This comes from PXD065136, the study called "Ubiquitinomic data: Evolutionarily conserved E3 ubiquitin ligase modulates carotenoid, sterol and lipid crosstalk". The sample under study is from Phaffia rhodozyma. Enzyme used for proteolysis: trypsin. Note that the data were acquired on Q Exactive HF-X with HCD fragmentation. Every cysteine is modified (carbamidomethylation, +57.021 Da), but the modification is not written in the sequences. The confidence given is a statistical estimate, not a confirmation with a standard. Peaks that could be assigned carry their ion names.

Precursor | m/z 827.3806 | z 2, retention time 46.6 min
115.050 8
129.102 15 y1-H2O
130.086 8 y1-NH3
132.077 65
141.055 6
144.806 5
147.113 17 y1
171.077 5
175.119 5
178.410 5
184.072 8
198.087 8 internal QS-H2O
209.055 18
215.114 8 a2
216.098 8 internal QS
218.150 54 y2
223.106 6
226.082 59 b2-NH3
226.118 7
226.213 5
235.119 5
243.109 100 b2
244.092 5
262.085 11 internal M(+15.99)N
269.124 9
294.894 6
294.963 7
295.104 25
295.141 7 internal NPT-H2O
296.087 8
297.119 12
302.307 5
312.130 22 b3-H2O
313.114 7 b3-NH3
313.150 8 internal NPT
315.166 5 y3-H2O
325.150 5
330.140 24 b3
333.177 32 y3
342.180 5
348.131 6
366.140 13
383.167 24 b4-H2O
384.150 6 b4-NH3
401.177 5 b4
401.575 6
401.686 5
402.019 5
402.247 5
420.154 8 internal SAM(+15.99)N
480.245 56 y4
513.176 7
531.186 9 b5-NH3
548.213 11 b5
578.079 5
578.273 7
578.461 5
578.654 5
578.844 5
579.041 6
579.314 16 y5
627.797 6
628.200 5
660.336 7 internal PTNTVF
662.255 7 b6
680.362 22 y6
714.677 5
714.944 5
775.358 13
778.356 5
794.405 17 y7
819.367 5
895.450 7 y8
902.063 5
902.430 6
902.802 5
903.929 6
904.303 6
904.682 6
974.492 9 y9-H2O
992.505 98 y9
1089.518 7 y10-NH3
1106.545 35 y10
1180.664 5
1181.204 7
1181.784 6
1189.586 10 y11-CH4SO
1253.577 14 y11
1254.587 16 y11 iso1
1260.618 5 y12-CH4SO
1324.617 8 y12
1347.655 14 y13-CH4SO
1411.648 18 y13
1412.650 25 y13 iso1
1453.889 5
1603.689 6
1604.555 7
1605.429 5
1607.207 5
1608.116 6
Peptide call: NQSAM(+15.99)NPTNTVFDAK
Probability: 0.99
Other contenders: nothing close
Mods: oxidation on M5
Calculated monoisotopic mass: 1652.7464 Da
Explained intensity: 66%
Cleavages seen: 13 of 14
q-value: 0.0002
Protein match: non-chaperonin molecular chaperone ATPase (A0A0F7ST05)
Protein's organism: Phaffia rhodozyma
Measured neutral mass: 1652.747 Da